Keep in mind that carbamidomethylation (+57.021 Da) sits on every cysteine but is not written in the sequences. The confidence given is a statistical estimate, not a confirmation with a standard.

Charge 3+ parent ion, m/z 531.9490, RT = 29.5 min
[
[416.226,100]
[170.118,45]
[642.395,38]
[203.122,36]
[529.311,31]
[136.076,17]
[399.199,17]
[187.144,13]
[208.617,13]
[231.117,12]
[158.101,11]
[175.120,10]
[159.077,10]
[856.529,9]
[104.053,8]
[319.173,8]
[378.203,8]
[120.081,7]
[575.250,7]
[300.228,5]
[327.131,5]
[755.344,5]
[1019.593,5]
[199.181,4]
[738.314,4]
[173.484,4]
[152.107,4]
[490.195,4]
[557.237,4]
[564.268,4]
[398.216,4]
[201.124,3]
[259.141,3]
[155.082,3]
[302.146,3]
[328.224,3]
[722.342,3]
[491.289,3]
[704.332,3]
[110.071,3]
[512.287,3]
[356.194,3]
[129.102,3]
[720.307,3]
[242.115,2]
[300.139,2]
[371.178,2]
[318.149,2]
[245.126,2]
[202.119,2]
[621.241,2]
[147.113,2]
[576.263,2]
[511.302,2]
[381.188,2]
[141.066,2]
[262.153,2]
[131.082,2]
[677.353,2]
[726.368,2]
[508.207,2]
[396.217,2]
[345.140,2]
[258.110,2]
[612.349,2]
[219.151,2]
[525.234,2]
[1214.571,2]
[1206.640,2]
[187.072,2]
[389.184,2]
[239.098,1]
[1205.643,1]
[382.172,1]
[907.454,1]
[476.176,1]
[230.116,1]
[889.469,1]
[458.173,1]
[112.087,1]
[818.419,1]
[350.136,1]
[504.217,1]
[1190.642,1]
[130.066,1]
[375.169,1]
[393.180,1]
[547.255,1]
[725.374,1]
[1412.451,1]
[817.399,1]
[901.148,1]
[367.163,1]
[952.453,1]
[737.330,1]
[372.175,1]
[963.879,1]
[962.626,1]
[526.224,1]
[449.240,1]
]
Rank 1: MVSADAYK[+86.0368]IIPGSR - fairly high, 90%
Modified residues: hydroxyisobutyrylation on K8 | Chemical formula: C70H116N18O22S | Calculated mass: 1592.8232 Da | Precursor error: +1.2 ppm | Explained intensity: 69% | Backbone bonds with an ion: 12 of 13 | Taxon: Mus musculus | Observed mass: 1592.825 Da
Annotated peaks:
  104.053 imm M
  112.087 imm R-NH3
  131.082 int SA-CO
  136.076 imm Y
  141.066 int SA-H2O
  155.082 int PG
  159.077 int SA
  175.120 y1
  187.072 int AD
  203.122 a2
  208.617 y4++
  231.117 b2
  242.115 int PGS
  245.126 y2-NH3
  258.110 int ADA
  262.153 y2
  300.139 b3-H2O
  300.228 int K[+86.0368]I-CO
  302.146 y3-NH3
  318.149 b3
  319.173 y3
  328.224 int K[+86.0368]I
  345.140 int SADA
  350.136 int DAY
  371.178 b4-H2O
  378.203 int YK[+86.0368]
  389.184 b4
  398.216 y4-H2O
  399.199 y4-NH3
  416.226 y4
  449.240 int AYK[+86.0368]
  491.289 int YK[+86.0368]I
  504.217 b5
  511.302 y5-H2O
  512.287 y5-NH3
  529.311 y5
  547.255 a6
  557.237 b6-H2O
  564.268 int DAYK[+86.0368]
  575.250 b6
  642.395 y6
  720.307 b7-H2O
  738.314 b7
  856.529 y7
  952.453 b8
  1019.593 y8

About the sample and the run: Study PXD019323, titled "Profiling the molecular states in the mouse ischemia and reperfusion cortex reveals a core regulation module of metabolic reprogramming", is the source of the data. The sample under study is from Mus musculus. Digestion of the proteins employed trypsin. Fragment spectra were generated by HCD and measured on Q Exactive Plus.